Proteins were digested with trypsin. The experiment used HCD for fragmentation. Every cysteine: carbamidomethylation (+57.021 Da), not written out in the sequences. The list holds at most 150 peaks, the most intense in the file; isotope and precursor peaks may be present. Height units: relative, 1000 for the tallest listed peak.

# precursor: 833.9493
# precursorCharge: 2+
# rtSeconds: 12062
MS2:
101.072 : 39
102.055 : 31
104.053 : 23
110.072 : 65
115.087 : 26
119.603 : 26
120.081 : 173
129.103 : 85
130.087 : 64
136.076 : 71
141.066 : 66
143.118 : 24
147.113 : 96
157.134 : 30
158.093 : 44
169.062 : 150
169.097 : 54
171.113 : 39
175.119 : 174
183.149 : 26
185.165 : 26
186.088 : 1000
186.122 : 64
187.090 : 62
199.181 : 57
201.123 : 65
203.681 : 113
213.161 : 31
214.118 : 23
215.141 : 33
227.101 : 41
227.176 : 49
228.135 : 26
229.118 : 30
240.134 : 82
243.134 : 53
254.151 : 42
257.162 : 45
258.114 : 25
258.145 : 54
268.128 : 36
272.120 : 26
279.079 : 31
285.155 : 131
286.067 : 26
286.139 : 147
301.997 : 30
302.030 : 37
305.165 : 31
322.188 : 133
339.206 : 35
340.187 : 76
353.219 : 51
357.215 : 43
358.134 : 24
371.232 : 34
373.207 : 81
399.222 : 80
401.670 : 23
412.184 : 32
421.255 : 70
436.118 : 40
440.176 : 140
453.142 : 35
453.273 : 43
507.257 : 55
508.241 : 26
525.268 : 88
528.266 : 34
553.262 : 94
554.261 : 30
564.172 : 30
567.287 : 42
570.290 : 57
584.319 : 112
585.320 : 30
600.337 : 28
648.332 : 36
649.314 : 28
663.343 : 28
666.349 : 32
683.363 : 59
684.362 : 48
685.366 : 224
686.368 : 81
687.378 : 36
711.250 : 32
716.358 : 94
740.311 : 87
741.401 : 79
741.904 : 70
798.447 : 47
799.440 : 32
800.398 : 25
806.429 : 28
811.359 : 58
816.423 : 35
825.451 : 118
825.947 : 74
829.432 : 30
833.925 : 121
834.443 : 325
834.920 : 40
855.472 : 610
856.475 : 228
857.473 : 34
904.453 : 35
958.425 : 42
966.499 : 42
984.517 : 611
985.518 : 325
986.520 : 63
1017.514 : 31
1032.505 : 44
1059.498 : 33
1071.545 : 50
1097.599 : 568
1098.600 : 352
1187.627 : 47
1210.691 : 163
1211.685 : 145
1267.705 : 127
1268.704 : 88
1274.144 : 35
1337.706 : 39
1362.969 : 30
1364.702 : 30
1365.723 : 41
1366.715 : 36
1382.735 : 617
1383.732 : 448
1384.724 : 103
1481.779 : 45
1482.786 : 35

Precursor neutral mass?
Take the m/z, subtract 1.00728, multiply what remains by 2, and you get 1665.884 Da.

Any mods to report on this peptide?
No, none.

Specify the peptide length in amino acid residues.
Its length is 15 residues.

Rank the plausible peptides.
{"ANVDGLLEGLTYVFR": "strong"}

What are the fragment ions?
175.119 is y1; 322.188 is y2; 421.255 is y3; 584.319 is y4; 685.366 is y5; 798.447 is y6; 855.472 is y7; 984.517 is y8; 1097.599 is y9; 1210.691 is y10; 1267.705 is y11; 1382.735 is y12; 741.401 is y13^2+; 186.088 is b2; 285.155 is b3; 570.290 is b6; 683.363 is b7; 305.165 is y2-NH3; 567.287 is y4-NH3; 966.499 is y8-H2O; 1365.723 is y12-NH3; 169.062 is b2-NH3; 268.128 is b3-NH3; 440.176 is b5-NH3; 553.262 is b6-NH3; 666.349 is b7-NH3; 158.093 is a2; 257.162 is a3; 143.118 is int. GL-CO; 171.113 is int. GL; 186.122 is int. NV-CO; 199.181 is int. LL-CO; 214.118 is int. NV; 215.141 is int. LT; 227.176 is int. LL; 243.134 is int. LE; 286.139 is int. DGL; 399.222 is int. DGLL; 102.055 is imm E; 120.081 is imm F; 136.076 is imm Y; 187.090 is b2 13C; 554.261 is b6-NH3 13C; 585.320 is y4 13C; 684.362 is b7 13C; 686.368 is y5 13C; 741.904 is y13^2+ 13C; 856.475 is y7 13C; 857.473 is y7 13C2; 985.518 is y8 13C; 986.520 is y8 13C2; 1098.600 is y9 13C; 1211.685 is y10 13C; 1268.704 is y11 13C; 1366.715 is y12-NH3 13C; 1383.732 is y12 13C; 1384.724 is y12 13C2